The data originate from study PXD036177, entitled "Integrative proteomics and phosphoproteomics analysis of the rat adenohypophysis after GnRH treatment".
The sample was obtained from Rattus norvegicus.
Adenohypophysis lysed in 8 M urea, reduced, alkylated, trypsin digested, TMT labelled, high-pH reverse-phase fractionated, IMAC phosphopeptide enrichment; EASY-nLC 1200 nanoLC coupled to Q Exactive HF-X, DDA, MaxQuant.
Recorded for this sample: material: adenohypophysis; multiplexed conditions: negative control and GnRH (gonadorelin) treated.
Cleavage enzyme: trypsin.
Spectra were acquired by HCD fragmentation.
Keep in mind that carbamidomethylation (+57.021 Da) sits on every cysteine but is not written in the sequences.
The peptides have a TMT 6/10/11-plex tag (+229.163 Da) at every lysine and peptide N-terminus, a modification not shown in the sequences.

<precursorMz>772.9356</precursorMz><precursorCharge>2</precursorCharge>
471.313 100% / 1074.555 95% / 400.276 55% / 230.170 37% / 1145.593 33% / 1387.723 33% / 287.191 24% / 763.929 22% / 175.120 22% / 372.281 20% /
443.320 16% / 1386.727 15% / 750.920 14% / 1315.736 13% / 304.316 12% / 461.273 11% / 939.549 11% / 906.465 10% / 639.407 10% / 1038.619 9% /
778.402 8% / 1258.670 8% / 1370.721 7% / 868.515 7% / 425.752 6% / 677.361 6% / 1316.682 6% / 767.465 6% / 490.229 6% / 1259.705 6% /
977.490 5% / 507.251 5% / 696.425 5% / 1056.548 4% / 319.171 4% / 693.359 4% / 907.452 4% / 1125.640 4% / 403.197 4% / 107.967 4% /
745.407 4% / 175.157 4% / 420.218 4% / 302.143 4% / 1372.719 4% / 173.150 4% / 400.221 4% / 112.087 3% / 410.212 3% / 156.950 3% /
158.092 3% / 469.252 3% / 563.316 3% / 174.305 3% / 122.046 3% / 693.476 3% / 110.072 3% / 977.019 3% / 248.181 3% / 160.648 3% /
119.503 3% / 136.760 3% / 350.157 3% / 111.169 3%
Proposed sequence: GLAPAGATAVSTGSR
Probability: 0.99
Alternatives: nothing close
Modified residues: only the fixed ones; Elemental formula: C62[13C]4H114N19[15N]O22; Monoisotopic mass: 1543.8521 Da; Share of listed intensity explained: 74%; Cleavages seen: 13 of 14; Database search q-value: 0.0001; From protein: PNMA family member 8B (Pnma8b, D3ZQN3); Residues: 572-586; Precursor neutral mass: 1543.857 Da
Annotation:
471.313 100% <b3+> / 1074.555 95% <y12+> / 400.276 55% <b2+> / 230.170 37% <whole tag> / 1145.593 33% <y13+> / 1387.723 33% <?> / 287.191 24% <b1+> / 763.929 22% <parent-H2O++> / 175.120 22% <y1+> / 372.281 20% <a2+> /
443.320 16% <a3+> / 1386.727 15% <?> / 750.920 14% <?> / 1315.736 13% <?> / 304.316 12% <?> / 461.273 11% <?> / 939.549 11% <b9+> / 906.465 10% <y10+> / 639.407 10% <b5+> / 1038.619 9% <b10+> /
778.402 8% <y8+> / 1258.670 8% <y14+> / 1370.721 7% <b14+> / 868.515 7% <b8+> / 425.752 6% <?> / 677.361 6% <y7+> / 1316.682 6% <?> / 767.465 6% <b7+> / 490.229 6% <y5-NH3+> / 1259.705 6% <?> /
977.490 5% <y11+> / 507.251 5% <y5+> / 696.425 5% <b6+> / 1056.548 4% <y12-H2O+> / 319.171 4% <y3+> / 693.359 4% <?> / 907.452 4% <?> / 1125.640 4% <b11+> / 403.197 4% <y4-NH3+> / 107.967 4% <?> /
745.407 4% <?> / 175.157 4% <?> / 420.218 4% <y4+> / 302.143 4% <y3-NH3+> / 1372.719 4% <?> / 173.150 4% <?> / 400.221 4% <?> / 112.087 3% <immonium R-NH3> / 410.212 3% <?> / 156.950 3% <?> /
158.092 3% <y1-NH3+> / 469.252 3% <?> / 563.316 3% <?> / 174.305 3% <?> / 122.046 3% <?> / 693.476 3% <?> / 110.072 3% <?> / 977.019 3% <?> / 248.181 3% <?> / 160.648 3% <?> /
119.503 3% <?> / 136.760 3% <?> / 350.157 3% <?> / 111.169 3% <?>